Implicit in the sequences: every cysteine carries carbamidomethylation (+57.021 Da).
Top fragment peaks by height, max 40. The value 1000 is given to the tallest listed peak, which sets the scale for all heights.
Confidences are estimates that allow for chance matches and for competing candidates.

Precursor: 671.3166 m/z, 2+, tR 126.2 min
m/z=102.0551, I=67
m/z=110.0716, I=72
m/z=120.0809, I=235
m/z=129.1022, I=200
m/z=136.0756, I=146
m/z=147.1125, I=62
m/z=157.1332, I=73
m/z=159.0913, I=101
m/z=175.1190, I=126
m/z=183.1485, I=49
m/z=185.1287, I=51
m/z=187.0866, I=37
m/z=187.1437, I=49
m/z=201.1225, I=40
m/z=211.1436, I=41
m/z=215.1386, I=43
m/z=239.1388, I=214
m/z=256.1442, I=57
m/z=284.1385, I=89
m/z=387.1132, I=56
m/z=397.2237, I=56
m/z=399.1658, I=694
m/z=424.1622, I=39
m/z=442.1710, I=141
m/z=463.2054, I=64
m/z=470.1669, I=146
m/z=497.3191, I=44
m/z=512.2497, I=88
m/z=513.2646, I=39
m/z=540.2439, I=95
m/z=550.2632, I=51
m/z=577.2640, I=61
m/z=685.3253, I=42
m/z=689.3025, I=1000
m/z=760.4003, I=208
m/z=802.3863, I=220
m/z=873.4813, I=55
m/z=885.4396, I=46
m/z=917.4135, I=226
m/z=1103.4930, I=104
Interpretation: (fo)-LPWDIPEQCR
Probability correct: 85%
Elemental formula: C59H88N16O18S
Theoretical neutral mass: 1340.6183 Da
Backbone bonds with an ion: 6 of 9
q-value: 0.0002
Protein match: Carnitine O-palmitoyltransferase 1, muscle isoform (Cpt1b, Q924X2)
Order taken from the database: L1-P2, P6-E7, Q8-C9
Peak annotations: 689.3025 y5, 399.1658 internal PWD, 917.4135 y7, 802.3863 y6, 239.1388 b2, 175.1190 y1, 1103.4930 y8, 159.0913 immonium W, 540.2439 b4, 284.1385 internal PW, 512.2497 a4, 102.0551 immonium E, 463.2054 y3, 256.1442 internal PW-CO, 397.2237 a3, 211.1436 a2

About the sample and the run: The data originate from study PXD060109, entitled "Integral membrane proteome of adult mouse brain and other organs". Source species: Mus musculus. Experimental condition: genotype: wild type; material: skeletal muscle; extract: integral membrane fraction (carbonate-extracted); time: adult. The digest was prepared with trypsin.